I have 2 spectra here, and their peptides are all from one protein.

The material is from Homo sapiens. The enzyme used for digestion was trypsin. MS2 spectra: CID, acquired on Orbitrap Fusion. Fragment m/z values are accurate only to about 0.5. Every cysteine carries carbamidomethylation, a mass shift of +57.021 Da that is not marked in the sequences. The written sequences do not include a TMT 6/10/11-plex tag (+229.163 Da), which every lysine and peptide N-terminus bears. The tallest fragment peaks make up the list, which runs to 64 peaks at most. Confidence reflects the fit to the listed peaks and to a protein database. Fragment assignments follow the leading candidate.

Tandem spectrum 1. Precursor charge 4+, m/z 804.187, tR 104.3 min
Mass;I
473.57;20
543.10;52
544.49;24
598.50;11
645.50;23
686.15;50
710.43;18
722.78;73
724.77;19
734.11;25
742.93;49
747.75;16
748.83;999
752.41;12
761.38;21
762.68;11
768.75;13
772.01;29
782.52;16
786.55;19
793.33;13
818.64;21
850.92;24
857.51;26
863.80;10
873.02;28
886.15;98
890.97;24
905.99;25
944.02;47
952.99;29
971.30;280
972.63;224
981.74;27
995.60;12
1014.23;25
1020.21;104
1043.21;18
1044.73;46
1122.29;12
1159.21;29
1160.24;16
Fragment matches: 544.49 (b(3)); 645.50 (b(4)); 722.78 (y(11)^2); 748.83 (b(17)^3); 761.38 (y(7)); 772.01 (b(13)^2); 886.15 (b(15)^2); 971.30 (y(15)^2 or y(9)); 1044.73 (b(9))
Best match: QGETPGASSDLNRLDKDPIYVGGLPR
Probability: 99%

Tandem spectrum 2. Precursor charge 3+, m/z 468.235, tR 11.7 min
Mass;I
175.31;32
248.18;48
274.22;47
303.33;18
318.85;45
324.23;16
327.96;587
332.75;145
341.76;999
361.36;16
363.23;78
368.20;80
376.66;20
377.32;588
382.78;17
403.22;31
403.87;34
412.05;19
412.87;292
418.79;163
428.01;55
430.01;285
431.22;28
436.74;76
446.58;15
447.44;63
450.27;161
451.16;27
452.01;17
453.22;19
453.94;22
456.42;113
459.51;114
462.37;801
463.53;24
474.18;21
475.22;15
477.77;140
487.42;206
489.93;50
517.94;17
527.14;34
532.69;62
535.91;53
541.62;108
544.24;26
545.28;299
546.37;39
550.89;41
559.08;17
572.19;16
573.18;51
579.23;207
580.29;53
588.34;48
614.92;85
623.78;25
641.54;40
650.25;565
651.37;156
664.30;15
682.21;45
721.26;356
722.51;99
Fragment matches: 341.76 (b(4)^2); 368.20 (b(5)-H2O^2 or y(9)^3); 377.32 (b(5)^2); 412.87 (b(6)^2); 430.01 (y(7)^2 or b(2)); 450.27 (y(3)); 451.16 (y(3) 13C); 462.37 (precursor-H2O^3); 487.42 (y(8)^2); 541.62 (b(8)-H2O^2); 545.28 (b(3)); 546.37 (b(3) 13C); 550.89 (b(8)^2); 579.23 (y(4)); 580.29 (y(4) 13C); 614.92 (b(9)^2); 650.25 (y(5)); 651.37 (y(5) 13C); 682.21 (b(4)); 721.26 (y(6))
Best match: AEDHAAEFQR
Probability: 99%

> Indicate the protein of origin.
Laminin subunit alpha-1 (LAMA1, P25391).